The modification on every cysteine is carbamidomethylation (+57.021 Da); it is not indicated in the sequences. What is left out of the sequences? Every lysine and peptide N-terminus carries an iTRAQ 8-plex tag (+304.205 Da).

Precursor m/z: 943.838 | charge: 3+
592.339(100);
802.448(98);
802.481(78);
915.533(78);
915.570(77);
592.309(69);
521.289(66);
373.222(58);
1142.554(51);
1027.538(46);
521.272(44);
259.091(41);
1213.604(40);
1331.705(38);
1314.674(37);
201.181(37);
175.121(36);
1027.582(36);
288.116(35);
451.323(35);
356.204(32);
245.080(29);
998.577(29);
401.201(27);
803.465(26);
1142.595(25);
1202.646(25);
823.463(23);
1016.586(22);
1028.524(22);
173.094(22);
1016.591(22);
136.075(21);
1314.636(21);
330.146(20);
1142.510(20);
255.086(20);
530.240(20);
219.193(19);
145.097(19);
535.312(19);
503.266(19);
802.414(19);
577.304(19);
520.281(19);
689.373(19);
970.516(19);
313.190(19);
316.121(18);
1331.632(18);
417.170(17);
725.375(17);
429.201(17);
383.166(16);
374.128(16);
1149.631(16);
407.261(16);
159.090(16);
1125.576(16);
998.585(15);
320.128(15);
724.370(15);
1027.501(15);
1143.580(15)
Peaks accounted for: y1 at 175.12, TAD internal at 288.12, y3 at 373.22, ITAD internal at 401.20, y4-NH3 at 503.27, y4 at 520.28, b2 at 521.29, y5 at 577.30, b4 at 689.37, y6 at 724.37, b5 at 802.45, b6 at 915.53, y8 at 970.52, b7-H2O at 998.59, b7 at 1016.59, y9 at 1027.54, y10 at 1142.55, b9 at 1202.65, y11 at 1213.60, y12 at 1314.64, b10 at 1331.71
Best candidate: TDAPIITADELATADGFVFGFPTR - 99%
Mods: only the fixed ones
Formula: C122[13C]7H197N30[15N]O40
Intensity explained: 39%
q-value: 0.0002
Residues whose order the peaks leave open: T1-D2, A3-P4, A8-D9, L11-A12, F17-V18, P22-T23

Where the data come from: Sampled organism(s): Arachis hypogaea. Sample conditions: run type: fraction series; material: shell; extract: high-pH reversed-phase peptide fraction; itraq channels: mixed treatment conditions. Protease for the digest: trypsin. The measurements were made on TripleTOF 5600.